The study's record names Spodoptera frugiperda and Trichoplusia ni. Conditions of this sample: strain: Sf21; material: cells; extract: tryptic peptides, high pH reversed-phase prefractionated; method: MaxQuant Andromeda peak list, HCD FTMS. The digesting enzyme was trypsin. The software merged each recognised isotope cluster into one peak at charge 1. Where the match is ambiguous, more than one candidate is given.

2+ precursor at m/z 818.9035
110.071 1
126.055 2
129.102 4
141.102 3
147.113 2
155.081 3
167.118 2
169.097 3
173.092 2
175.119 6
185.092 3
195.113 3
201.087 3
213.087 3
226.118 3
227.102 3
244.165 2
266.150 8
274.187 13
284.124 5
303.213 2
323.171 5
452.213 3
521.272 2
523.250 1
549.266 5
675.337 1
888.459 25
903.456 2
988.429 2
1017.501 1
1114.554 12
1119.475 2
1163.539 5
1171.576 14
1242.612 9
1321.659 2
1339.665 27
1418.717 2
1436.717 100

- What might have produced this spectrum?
  AEPPAGPEPGTVMEVR - 0.99

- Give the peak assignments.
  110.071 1 n/a
126.055 2 n/a
129.102 4 n/a
141.102 3 int PA-CO
147.113 2 n/a
155.081 3 int GP
167.118 2 int PP-CO
169.097 3 int PA
173.092 2 a2
175.119 6 y1
185.092 3 n/a
195.113 3 int PP
201.087 3 b2
213.087 3 n/a
226.118 3 int PAG
227.102 3 int EP
244.165 2 n/a
266.150 8 int PPA
274.187 13 y2
284.124 5 int GPE
303.213 2 n/a
323.171 5 int PPAG
452.213 3 int PAGPE
521.272 2 n/a
523.250 1 b6
549.266 5 y10-NH3++
675.337 1 n/a
888.459 25 y8
903.456 2 n/a
988.429 2 n/a
1017.501 1 y9
1114.554 12 y10
1119.475 2 n/a
1163.539 5 n/a
1171.576 14 y11
1242.612 9 y12
1321.659 2 y13-H2O
1339.665 27 y13
1418.717 2 y14-H2O
1436.717 100 y14